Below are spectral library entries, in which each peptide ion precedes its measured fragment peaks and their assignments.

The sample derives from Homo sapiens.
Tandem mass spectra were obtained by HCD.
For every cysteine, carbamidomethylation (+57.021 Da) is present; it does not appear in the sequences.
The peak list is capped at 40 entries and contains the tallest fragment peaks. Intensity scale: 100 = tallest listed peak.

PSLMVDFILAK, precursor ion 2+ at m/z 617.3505
- 147.113  23 <y1>
- 157.097  30 <a2>
- 167.082  12 <b2-H2O>
- 185.093  56 <b2>
- 185.165  49
- 213.160  64
- 213.993  8
- 218.150  12 <y2>
- 255.020  11
- 273.031  45
- 280.167  46 <b3-H2O>
- 284.010  12
- 297.031  12
- 298.177  52 <b3>
- 315.041  88
- 331.235  13 <y3>
- 401.226  10
- 401.703  19
- 429.217  32 <b4>
- 464.958  12
- 471.991  42
- 494.791  9
- 495.294  10
- 496.000  13
- 496.993  100
- 520.997  10
- 523.997  9
- 539.006  26
- 542.006  21
- 591.387  22 <y5>
- 608.355  9
- 706.410  48 <y6>
- 805.484  83 <y7>
- 821.485  10
- 908.509  40
- 936.528  93 <y8>
- 1021.598  70
- 1023.609  10
- 1049.615  90 <y9>
- 1136.637  85 <y10>
Assignment confidence: high, 99%

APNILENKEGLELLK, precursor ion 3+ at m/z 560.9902
- 110.072  16
- 120.081  35
- 129.103  100 <y1-H2O>
- 130.087  34 <y1-NH3>
- 136.076  15
- 141.103  42 <a2>
- 147.113  59 <y1>
- 169.098  21 <b2>
- 175.120  13
- 199.181  13
- 200.140  37 <int NI-CO>
- 209.093  11
- 212.104  44 <int PN>
- 226.119  28
- 228.135  19 <int NI>
- 244.166  29
- 260.198  21 <y2>
- 283.141  12 <b3>
- 325.188  26 <int PNI>
- 366.680  12
- 368.230  12
- 439.652  12
- 522.312  18 <y9++>
- 537.311  24 <y14+++>
- 577.305  27
- 578.322  12 <y10-NH3++>
- 635.293  14
- 643.374  36 <y11++>
- 655.348  13
- 672.432  44 <y6>
- 699.916  16 <y12++>
- 748.427  11 <y13-NH3++>
- 754.413  14
- 756.937  39 <y13++>
- 783.471  13
- 801.478  38 <y7>
- 805.467  12 <y14++>
- 878.296  25
- 1043.621  12 <y9>
- 1172.658  14 <y10>
Assignment confidence: high, 99%

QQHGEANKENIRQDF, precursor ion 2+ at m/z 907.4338
- 110.072  13 <imm H>
- 129.103  7
- 159.092  6
- 175.120  6
- 239.115  11 <b2-H2O>
- 376.173  5 <b3-H2O>
- 377.159  6 <b3-NH3>
- 394.184  4 <b3>
- 434.179  8 <b4-NH3>
- 563.223  13 <b5-NH3>
- 565.274  13 <y4>
- 570.258  9
- 578.771  14
- 626.305  7
- 634.262  7 <b6-NH3>
- 672.405  16
- 696.836  6
- 779.374  21 <y13++>
- 792.404  13 <y6>
- 808.488  8
- 809.484  11
- 810.420  14
- 815.888  10 <b14-H2O++>
- 816.384  17 <b14-NH3++>
- 824.890  6 <b14++>
- 825.392  9 <b14++ iso1>
- 889.419  8
- 889.916  18
- 898.432  52 <precursor-H2O++>
- 898.925  100 <precursor-NH3++>
- 921.443  10 <y7>
- 1049.551  8 <y8>
- 1139.579  8
- 1140.588  10
- 1163.586  11 <y9>
- 1234.622  12 <y10>
- 1420.685  14 <y12>
- 1557.726  6 <y13>
- 1558.739  7 <y13 iso1>
- 1564.658  5
Assignment confidence: high, 99%

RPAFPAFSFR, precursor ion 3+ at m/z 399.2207
- 120.082  45 <imm F>
- 120.089  3
- 122.083  5
- 129.056  4
- 139.077  3
- 141.104  3
- 153.092  3
- 175.120  12 <y1>
- 199.074  6
- 241.988  5
- 243.938  3
- 247.047  14
- 250.990  64
- 285.165  3 <b5++>
- 299.165  6
- 305.164  4 <y2-NH3>
- 305.992  11
- 307.187  4 <b3-H2O>
- 322.191  4 <y2>
- 323.025  3
- 325.201  27 <b3>
- 341.160  3
- 345.170  4
- 347.151  4
- 362.694  12 <y6++>
- 363.146  4
- 363.189  6
- 365.160  4
- 365.199  4
- 383.173  3
- 409.222  28 <y3>
- 444.274  24 <a4>
- 472.270  100 <b4>
- 556.292  63 <y4>
- 612.365  10 <a6>
- 627.329  36 <y5>
- 636.206  3
- 640.358  23 <b6>
- 647.726  3
- 724.383  18 <y6>
Assignment confidence: high, 99%

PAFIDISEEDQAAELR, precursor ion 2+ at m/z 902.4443
- 120.081  5 <imm F>
- 141.103  12 <a2>
- 169.098  37 <b2>
- 175.120  9 <y1>
- 233.166  6
- 288.204  15 <y2>
- 316.167  65 <b3>
- 376.188  11 <int FID>
- 385.188  7
- 401.256  24 <a4>
- 417.247  10 <y3>
- 429.251  20 <b4>
- 431.195  4
- 488.285  10 <y4>
- 489.278  4
- 498.273  14
- 516.285  3 <a5>
- 526.268  15 <b5-H2O>
- 544.279  62 <b5>
- 559.322  10 <y5>
- 629.369  7 <a6>
- 631.310  4
- 639.352  3 <b6-H2O>
- 657.364  19 <b6>
- 687.381  18 <y6>
- 744.394  6 <b7>
- 802.408  16 <y7>
- 818.402  3 <y14++>
- 873.440  3 <b8>
- 893.440  11 <precursor-H2O++>
- 931.450  24 <y8>
- 1002.478  4 <b9>
- 1060.494  26 <y9>
- 1117.510  5 <b10>
- 1129.515  4 <y10-H2O>
- 1147.528  100 <y10>
- 1260.612  35 <y11>
- 1375.640  66 <y12>
- 1488.725  22 <y13>
- 1635.799  11 <y14>
Assignment confidence: high, 99%